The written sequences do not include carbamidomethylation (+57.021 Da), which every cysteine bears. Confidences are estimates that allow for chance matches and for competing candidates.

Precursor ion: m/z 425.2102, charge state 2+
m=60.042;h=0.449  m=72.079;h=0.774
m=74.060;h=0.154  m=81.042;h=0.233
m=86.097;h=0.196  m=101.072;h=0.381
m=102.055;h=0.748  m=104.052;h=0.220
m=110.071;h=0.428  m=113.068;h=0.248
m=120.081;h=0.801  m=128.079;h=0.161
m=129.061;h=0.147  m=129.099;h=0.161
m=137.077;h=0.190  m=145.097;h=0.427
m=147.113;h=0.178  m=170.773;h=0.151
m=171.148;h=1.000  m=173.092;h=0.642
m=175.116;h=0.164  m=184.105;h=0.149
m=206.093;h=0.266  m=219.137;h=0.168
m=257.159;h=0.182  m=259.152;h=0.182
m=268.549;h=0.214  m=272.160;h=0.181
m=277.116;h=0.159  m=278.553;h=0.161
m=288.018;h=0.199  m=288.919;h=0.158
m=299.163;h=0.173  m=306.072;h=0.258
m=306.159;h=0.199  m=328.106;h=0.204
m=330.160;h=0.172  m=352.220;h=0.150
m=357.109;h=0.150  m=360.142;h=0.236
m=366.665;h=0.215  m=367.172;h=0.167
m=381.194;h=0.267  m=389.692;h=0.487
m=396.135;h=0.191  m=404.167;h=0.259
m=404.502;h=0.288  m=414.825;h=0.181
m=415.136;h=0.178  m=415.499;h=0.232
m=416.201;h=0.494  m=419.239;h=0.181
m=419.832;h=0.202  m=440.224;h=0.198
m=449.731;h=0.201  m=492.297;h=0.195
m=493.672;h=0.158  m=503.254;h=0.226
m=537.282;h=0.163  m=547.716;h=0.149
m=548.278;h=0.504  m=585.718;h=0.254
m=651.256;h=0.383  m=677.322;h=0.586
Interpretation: ATEEFPR (fairly confident)
PTMs: none
Precursor mass error: +3.5 ppm
Share of listed intensity explained: 30%
Bond coverage: 5 of 6
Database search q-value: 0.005
Neutral mass: 848.406 Da
Annotation: y1 at 175.12, y3 at 419.24, y4 at 548.28, y5 at 677.32, y6^2+ at 389.69, b2 at 173.09, y5-H2O^2+ at 330.16, a2 at 145.10, prec-H2O^2+ at 416.20, imm(T) at 74.06, imm(E) at 102.06, imm(F) at 120.08

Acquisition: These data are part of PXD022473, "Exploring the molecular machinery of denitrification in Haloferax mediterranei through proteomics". Sampled organism(s): Haloferax mediterranei ATCC 33500. The sample: strain: R-4 (ATCC 33500); material: membrane fraction (detergent micelles); genotype: wild type; treatment: anaerobic with 50 mM nitrate (denitrifying); time: 6 days anaerobic incubation; medium: 20% salt water with 0.5% yeast extract; extract: Triton X-100 solubilised membrane proteins; method: reversed-phase peptide LC, positive ESI QTOF, Auto MS/MS. Proteins were digested with trypsin. Fragmentation was done with CID.